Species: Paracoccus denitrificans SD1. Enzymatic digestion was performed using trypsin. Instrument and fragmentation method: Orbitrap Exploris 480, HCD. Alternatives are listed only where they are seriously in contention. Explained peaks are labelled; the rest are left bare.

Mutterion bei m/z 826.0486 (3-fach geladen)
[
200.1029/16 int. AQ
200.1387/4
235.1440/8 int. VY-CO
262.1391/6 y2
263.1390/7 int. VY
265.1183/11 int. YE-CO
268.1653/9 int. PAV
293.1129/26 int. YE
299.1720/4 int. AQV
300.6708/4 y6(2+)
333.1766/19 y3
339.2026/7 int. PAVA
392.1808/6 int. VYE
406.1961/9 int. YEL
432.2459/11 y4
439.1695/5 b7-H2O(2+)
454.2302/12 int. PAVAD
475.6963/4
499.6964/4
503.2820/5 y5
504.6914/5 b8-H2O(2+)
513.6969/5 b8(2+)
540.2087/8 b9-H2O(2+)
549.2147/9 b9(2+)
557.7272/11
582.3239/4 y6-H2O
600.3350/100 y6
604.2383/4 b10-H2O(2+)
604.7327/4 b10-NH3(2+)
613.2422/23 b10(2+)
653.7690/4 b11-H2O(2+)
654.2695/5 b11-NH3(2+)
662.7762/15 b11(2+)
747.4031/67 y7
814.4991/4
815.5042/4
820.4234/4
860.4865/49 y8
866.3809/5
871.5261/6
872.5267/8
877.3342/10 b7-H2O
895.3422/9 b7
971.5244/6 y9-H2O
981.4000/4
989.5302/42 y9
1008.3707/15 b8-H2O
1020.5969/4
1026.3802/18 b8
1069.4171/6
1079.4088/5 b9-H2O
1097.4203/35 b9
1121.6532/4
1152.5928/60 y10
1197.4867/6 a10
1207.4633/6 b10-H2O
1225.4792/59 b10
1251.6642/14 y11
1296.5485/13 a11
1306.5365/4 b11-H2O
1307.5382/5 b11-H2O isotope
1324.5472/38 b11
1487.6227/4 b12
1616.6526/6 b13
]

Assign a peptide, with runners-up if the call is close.
EDDYRDTMAQVYELFPAVADK
Certainty: 0.99

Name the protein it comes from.
Amino acid/amide ABC transporter ATP-binding protein 2, HAAT family (Pden_3930, A1B902), residues 109 to 129.

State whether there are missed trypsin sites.
1; cleavage was missed after R5.

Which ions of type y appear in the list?
y2, y3, y4, y5, y6, y7, y8, y9, y10 and y11.

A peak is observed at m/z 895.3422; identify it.
m/z 895.3422, ion b7, the first 7 residues (EDDYRDT), charge 1+.